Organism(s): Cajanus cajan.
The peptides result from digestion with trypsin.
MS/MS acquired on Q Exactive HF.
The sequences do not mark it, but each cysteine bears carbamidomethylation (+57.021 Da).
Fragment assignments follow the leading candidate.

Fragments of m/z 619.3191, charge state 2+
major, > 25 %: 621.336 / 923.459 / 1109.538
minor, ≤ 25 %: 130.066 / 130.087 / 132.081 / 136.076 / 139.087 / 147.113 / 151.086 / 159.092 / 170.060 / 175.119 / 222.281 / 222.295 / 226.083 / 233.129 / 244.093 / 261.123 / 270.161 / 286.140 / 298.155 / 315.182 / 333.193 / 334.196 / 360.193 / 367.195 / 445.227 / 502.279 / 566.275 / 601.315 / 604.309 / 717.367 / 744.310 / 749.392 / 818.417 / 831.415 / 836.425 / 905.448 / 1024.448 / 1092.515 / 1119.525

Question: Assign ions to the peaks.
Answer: 175.119 = y1 +R, 621.336 = y5, 749.392 = y6 +Q, 836.425 = y7 +S, 923.459 = y8 +S, 1109.538 = y9 +W, 315.182 = b2 +KW, 604.309 = y5-NH3, 818.417 = y7-H2O, 905.448 = y8-H2O, 1092.515 = y9-NH3, 298.155 = b2-NH3, 233.129 = int. PY-CO, 261.123 = int. PY, 360.193 = int. PYV, 136.076 = immonium Y, 159.092 = immonium W

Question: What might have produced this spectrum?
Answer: {"KWSSQPYVSR": "99%"}

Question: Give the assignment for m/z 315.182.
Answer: m/z 315.182, ion b2, the first 2 residues (KW), charge 1+.

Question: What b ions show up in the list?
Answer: b2.